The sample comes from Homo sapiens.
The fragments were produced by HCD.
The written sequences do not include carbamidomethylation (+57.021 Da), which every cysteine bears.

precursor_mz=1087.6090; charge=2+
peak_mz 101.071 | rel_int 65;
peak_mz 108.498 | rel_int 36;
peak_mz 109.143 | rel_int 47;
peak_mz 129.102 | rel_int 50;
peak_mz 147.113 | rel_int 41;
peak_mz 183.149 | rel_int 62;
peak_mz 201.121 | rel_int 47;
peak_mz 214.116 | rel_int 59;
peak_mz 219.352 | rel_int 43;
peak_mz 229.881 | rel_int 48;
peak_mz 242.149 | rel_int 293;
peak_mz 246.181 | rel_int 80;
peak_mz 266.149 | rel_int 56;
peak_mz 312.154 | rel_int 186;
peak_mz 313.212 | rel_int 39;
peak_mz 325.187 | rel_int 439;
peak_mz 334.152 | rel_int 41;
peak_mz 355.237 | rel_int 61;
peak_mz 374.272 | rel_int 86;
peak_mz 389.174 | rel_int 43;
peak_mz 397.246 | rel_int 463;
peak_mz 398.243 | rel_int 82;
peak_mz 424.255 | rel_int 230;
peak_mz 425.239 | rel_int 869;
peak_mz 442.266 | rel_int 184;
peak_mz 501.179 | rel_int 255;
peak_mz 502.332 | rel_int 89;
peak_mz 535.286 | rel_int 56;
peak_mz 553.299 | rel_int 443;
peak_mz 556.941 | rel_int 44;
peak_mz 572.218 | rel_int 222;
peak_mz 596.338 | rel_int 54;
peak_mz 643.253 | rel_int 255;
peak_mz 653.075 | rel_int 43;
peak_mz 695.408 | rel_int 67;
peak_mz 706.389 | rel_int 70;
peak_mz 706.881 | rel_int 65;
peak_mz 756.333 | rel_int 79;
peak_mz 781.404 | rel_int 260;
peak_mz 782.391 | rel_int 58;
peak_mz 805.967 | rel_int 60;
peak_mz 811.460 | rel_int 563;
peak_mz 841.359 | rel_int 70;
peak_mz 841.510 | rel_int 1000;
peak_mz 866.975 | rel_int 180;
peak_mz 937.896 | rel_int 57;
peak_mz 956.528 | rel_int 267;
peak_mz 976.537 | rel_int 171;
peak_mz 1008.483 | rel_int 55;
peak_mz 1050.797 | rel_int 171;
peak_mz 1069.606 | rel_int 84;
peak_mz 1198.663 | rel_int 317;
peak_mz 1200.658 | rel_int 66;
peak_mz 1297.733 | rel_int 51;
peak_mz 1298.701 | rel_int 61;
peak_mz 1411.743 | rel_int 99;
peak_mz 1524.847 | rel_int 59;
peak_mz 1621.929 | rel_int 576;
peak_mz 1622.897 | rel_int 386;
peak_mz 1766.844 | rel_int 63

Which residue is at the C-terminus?
Lysine [K].

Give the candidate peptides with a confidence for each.
[Gln->pyro-Glu]-QSLLQPLNVEIDPEIQKVK [very high]

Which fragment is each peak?
  147.113 y1
  246.181 y2
  374.272 y3
  502.332 y4
  841.510 y7
  956.528 y8
  1069.606 y9
  1198.663 y10
  1297.733 y11
  706.389 y12²⁺
  1524.847 y13
  1621.929 y14
  811.460 y14²⁺
  312.154 b3
  425.239 b4
  553.299 b5
  976.537 b9
  129.102 y1-H2O
  866.975 y15-NH3²⁺
  535.286 b5-H2O
  1200.658 b11-H2O
  397.246 a4
  201.121 SL internal
  214.116 NV internal
  242.149 LQ internal
  325.187 PLN internal
  424.255 PLNV internal
  442.266 SLLQ internal
  596.338 PEIQK internal
  695.408 PEIQKV internal
  101.071 imm Q